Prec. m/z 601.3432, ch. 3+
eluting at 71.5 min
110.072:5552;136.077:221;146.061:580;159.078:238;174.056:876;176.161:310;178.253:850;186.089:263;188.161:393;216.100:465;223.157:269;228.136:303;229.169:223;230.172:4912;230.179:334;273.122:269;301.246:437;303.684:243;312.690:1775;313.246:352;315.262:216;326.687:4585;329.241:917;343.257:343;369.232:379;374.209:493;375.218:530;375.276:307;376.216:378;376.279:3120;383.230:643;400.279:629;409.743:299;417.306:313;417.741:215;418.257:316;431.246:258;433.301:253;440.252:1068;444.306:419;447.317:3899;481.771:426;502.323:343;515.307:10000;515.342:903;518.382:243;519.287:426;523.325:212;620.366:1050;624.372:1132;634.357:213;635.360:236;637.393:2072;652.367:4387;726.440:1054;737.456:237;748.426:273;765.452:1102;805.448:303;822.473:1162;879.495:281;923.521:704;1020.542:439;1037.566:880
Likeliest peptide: (tmt)-VADHLNTGQW(kyn)AK(tmt) - 0.90
Mods: a TMT 6/10/11-plex tag on the N-terminus, oxidation to kynurenine on W10 and a TMT 6/10/11-plex tag on K12
Molecular formula: C74[13C]8H130N20[15N]2O23
Theoretical neutral mass: 1800.9888 Da
Explained intensity: 79%
Cleavages seen: 11 of 11
Protein: Phosphoserine aminotransferase (serC, B8FWT2)
Position in protein: 92-103
Taxon: Desulfitobacterium hafniense
Neutral mass: 1801.008 Da
Assigned peaks:
110.072:5552 = imm(H);136.077:221 = ?;146.061:580 = ?;159.078:238 = int(TG);174.056:876 = ?;176.161:310 = ?;178.253:850 = ?;186.089:263 = int(GQ);188.161:393 = ?;216.100:465 = int(NT);223.157:269 = ?;228.136:303 = int(LN);229.169:223 = ?;230.172:4912 = whole tag;230.179:334 = ?;273.122:269 = int(NTG);301.246:437 = a1;303.684:243 = ?;312.690:1775 = ?;313.246:352 = ?;315.262:216 = ?;326.687:4585 = b4^2;329.241:917 = b1;343.257:343 = ?;369.232:379 = ?;374.209:493 = ?;375.218:530 = ?;375.276:307 = ?;376.216:378 = ?;376.279:3120 = y1;383.230:643 = b5^2;400.279:629 = b2;409.743:299 = ?;417.306:313 = ?;417.741:215 = ?;418.257:316 = ?;431.246:258 = b6-H2O^2;433.301:253 = ?;440.252:1068 = b6^2;444.306:419 = ?;447.317:3899 = y2;481.771:426 = b7-H2O^2;502.323:343 = ?;515.307:10000 = b3;515.342:903 = ?;518.382:243 = ?;519.287:426 = b8^2;523.325:212 = ?;620.366:1050 = y3-NH3;624.372:1132 = a4;634.357:213 = b4-H2O;635.360:236 = y9-H2O^2;637.393:2072 = y3;652.367:4387 = b4;726.440:1054 = ?;737.456:237 = a5;748.426:273 = y4-NH3;765.452:1102 = b5;805.448:303 = y5-NH3;822.473:1162 = y5;879.495:281 = b6;923.521:704 = y6;1020.542:439 = b8-NH3;1037.566:880 = b8

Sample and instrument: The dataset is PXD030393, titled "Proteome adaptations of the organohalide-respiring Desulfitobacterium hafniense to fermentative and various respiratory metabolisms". organism=Desulfitobacterium hafniense DCB-2. Recorded for this sample: strain: DCB-2; material: cells; extract: OFF-Gel peptide fraction; fraction: 09. Protease used: trypsin. Instrument: Orbitrap Fusion Lumos; fragmentation: HCD.